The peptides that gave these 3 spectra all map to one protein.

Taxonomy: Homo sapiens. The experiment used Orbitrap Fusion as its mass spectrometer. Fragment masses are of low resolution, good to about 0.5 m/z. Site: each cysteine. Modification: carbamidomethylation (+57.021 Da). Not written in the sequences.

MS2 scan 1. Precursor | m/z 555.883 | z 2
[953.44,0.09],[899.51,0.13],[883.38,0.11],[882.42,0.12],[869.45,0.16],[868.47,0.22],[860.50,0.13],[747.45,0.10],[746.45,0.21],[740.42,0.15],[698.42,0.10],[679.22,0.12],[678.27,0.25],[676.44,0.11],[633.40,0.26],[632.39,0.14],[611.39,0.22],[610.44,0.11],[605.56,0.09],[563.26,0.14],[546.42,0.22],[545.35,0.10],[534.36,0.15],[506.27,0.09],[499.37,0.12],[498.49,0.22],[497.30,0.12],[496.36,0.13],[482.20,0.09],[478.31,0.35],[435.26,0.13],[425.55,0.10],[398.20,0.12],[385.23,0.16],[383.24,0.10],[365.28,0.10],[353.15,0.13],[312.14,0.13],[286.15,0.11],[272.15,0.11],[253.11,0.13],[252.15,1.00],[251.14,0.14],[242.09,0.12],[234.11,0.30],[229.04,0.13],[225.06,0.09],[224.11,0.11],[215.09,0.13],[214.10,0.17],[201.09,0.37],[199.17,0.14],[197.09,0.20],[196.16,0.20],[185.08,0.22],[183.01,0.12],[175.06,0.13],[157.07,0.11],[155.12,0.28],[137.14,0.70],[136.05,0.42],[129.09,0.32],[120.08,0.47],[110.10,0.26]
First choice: K[+8.0142]NAIVVLIPK[+8.0142]
Reliability: confident
Fragment assignments:
[953.44,0.09] [unassigned],[899.51,0.13] [unassigned],[883.38,0.11] [unassigned],[882.42,0.12] [unassigned],[869.45,0.16] [unassigned],[868.47,0.22] [unassigned],[860.50,0.13] [y8+],[747.45,0.10] [b7+ isotope],[746.45,0.21] [b7+],[740.42,0.15] [unassigned],[698.42,0.10] [unassigned],[679.22,0.12] [unassigned],[678.27,0.25] [unassigned],[676.44,0.11] [y6+],[633.40,0.26] [b6+],[632.39,0.14] [unassigned],[611.39,0.22] [unassigned],[610.44,0.11] [unassigned],[605.56,0.09] [unassigned],[563.26,0.14] [unassigned],[546.42,0.22] [unassigned],[545.35,0.10] [unassigned],[534.36,0.15] [b5+],[506.27,0.09] [unassigned],[499.37,0.12] [unassigned],[498.49,0.22] [unassigned],[497.30,0.12] [unassigned],[496.36,0.13] [unassigned],[482.20,0.09] [unassigned],[478.31,0.35] [y4+],[435.26,0.13] [b4+],[425.55,0.10] [unassigned],[398.20,0.12] [unassigned],[385.23,0.16] [unassigned],[383.24,0.10] [unassigned],[365.28,0.10] [y3+],[353.15,0.13] [unassigned],[312.14,0.13] [unassigned],[286.15,0.11] [unassigned],[272.15,0.11] [unassigned],[253.11,0.13] [unassigned],[252.15,1.00] [y2+],[251.14,0.14] [b2+],[242.09,0.12] [unassigned],[234.11,0.30] [y2-H2O+ or b2-NH3+],[229.04,0.13] [unassigned],[225.06,0.09] [unassigned],[224.11,0.11] [unassigned],[215.09,0.13] [unassigned],[214.10,0.17] [unassigned],[201.09,0.37] [unassigned],[199.17,0.14] [unassigned],[197.09,0.20] [unassigned],[196.16,0.20] [unassigned],[185.08,0.22] [unassigned],[183.01,0.12] [unassigned],[175.06,0.13] [unassigned],[157.07,0.11] [unassigned],[155.12,0.28] [y1+],[137.14,0.70] [y1-H2O+],[136.05,0.42] [unassigned],[129.09,0.32] [unassigned],[120.08,0.47] [unassigned],[110.10,0.26] [unassigned]

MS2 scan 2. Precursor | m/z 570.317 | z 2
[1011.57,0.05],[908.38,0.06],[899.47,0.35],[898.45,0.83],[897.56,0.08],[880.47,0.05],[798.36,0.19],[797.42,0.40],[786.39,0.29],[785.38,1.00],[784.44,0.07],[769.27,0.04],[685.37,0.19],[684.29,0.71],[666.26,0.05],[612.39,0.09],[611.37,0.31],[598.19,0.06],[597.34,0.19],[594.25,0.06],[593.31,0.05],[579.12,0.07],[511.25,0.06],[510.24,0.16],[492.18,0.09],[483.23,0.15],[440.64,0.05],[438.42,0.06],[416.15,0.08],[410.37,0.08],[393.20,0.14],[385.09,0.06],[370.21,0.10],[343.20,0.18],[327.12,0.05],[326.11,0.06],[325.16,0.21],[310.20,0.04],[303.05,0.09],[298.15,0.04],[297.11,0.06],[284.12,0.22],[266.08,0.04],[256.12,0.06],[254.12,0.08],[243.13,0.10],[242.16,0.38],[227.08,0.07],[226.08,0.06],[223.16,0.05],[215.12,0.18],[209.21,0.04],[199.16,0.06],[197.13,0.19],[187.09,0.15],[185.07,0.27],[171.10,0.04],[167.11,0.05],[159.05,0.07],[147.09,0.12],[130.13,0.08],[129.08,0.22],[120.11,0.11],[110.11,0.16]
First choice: GALTLSSPEVR[+10.0083]
Reliability: confident
Fragment assignments:
[1011.57,0.05] [y9+],[908.38,0.06] [unassigned],[899.47,0.35] [y8+ isotope],[898.45,0.83] [y8+],[897.56,0.08] [unassigned],[880.47,0.05] [y8-H2O+],[798.36,0.19] [y7+ isotope],[797.42,0.40] [y7+],[786.39,0.29] [unassigned],[785.38,1.00] [unassigned],[784.44,0.07] [unassigned],[769.27,0.04] [unassigned],[685.37,0.19] [y6+ isotope],[684.29,0.71] [y6+],[666.26,0.05] [y6-H2O+],[612.39,0.09] [unassigned],[611.37,0.31] [unassigned],[598.19,0.06] [y5+ isotope],[597.34,0.19] [y5+],[594.25,0.06] [unassigned],[593.31,0.05] [unassigned],[579.12,0.07] [unassigned],[511.25,0.06] [y4+ isotope],[510.24,0.16] [y4+],[492.18,0.09] [y4-H2O+],[483.23,0.15] [unassigned],[440.64,0.05] [unassigned],[438.42,0.06] [unassigned],[416.15,0.08] [unassigned],[410.37,0.08] [unassigned],[393.20,0.14] [unassigned],[385.09,0.06] [unassigned],[370.21,0.10] [unassigned],[343.20,0.18] [b4+],[327.12,0.05] [unassigned],[326.11,0.06] [unassigned],[325.16,0.21] [b4-H2O+],[310.20,0.04] [unassigned],[303.05,0.09] [unassigned],[298.15,0.04] [unassigned],[297.11,0.06] [unassigned],[284.12,0.22] [y2+],[266.08,0.04] [y2-H2O+],[256.12,0.06] [unassigned],[254.12,0.08] [unassigned],[243.13,0.10] [unassigned],[242.16,0.38] [b3+],[227.08,0.07] [unassigned],[226.08,0.06] [unassigned],[223.16,0.05] [unassigned],[215.12,0.18] [unassigned],[209.21,0.04] [unassigned],[199.16,0.06] [unassigned],[197.13,0.19] [unassigned],[187.09,0.15] [unassigned],[185.07,0.27] [y1+],[171.10,0.04] [unassigned],[167.11,0.05] [y1-H2O+],[159.05,0.07] [unassigned],[147.09,0.12] [unassigned],[130.13,0.08] [unassigned],[129.08,0.22] [b2+],[120.11,0.11] [unassigned],[110.11,0.16] [unassigned]

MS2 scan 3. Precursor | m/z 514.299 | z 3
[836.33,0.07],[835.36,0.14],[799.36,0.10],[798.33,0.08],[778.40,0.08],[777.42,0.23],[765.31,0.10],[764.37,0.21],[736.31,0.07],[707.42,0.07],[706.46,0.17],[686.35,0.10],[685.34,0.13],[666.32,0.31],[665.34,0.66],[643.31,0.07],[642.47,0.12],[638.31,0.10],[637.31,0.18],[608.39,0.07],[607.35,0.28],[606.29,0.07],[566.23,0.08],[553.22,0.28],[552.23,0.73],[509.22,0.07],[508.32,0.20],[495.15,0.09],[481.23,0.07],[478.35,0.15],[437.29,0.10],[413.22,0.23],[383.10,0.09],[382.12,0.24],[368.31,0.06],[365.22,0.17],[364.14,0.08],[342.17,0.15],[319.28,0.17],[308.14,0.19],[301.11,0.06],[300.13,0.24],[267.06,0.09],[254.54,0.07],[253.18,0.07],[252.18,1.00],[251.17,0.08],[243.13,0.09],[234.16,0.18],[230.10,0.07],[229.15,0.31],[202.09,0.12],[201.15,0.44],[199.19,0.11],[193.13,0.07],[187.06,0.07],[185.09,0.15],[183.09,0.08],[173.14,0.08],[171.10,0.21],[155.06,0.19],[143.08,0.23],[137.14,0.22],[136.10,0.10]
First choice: AVHEDIVAVELLPK[+8.0142]
Reliability: confident
Fragment assignments:
[836.33,0.07] [b8+ isotope],[835.36,0.14] [b8+],[799.36,0.10] [unassigned],[798.33,0.08] [unassigned],[778.40,0.08] [y7+ isotope],[777.42,0.23] [y7+],[765.31,0.10] [b7+ isotope],[764.37,0.21] [b7+],[736.31,0.07] [unassigned],[707.42,0.07] [y6+ isotope],[706.46,0.17] [y6+],[686.35,0.10] [unassigned],[685.34,0.13] [unassigned],[666.32,0.31] [b6+ isotope],[665.34,0.66] [b6+],[643.31,0.07] [unassigned],[642.47,0.12] [unassigned],[638.31,0.10] [unassigned],[637.31,0.18] [a6+],[608.39,0.07] [unassigned],[607.35,0.28] [y5+],[606.29,0.07] [unassigned],[566.23,0.08] [unassigned],[553.22,0.28] [b5+ isotope],[552.23,0.73] [b5+],[509.22,0.07] [unassigned],[508.32,0.20] [prec-H2O+++],[495.15,0.09] [unassigned],[481.23,0.07] [unassigned],[478.35,0.15] [y4+],[437.29,0.10] [b4+],[413.22,0.23] [unassigned],[383.10,0.09] [unassigned],[382.12,0.24] [unassigned],[368.31,0.06] [unassigned],[365.22,0.17] [y3+],[364.14,0.08] [unassigned],[342.17,0.15] [unassigned],[319.28,0.17] [unassigned],[308.14,0.19] [b3+],[301.11,0.06] [unassigned],[300.13,0.24] [unassigned],[267.06,0.09] [unassigned],[254.54,0.07] [unassigned],[253.18,0.07] [unassigned],[252.18,1.00] [y2+],[251.17,0.08] [unassigned],[243.13,0.09] [unassigned],[234.16,0.18] [y2-H2O+],[230.10,0.07] [unassigned],[229.15,0.31] [unassigned],[202.09,0.12] [unassigned],[201.15,0.44] [unassigned],[199.19,0.11] [unassigned],[193.13,0.07] [unassigned],[187.06,0.07] [unassigned],[185.09,0.15] [unassigned],[183.09,0.08] [y3++],[173.14,0.08] [unassigned],[171.10,0.21] [b2+],[155.06,0.19] [y1+],[143.08,0.23] [a2+],[137.14,0.22] [y1-H2O+],[136.10,0.10] [unassigned]

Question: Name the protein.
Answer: Exosome complex exonuclease RRP44 (DIS3, Q9Y2L1).

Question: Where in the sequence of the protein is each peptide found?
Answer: AVHEDIVAVELLPK (286-299), GALTLSSPEVR (628-638), KNAIVVLIPK (857-866).

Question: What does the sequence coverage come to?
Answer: Covered: 35 of 958 residues = 4%.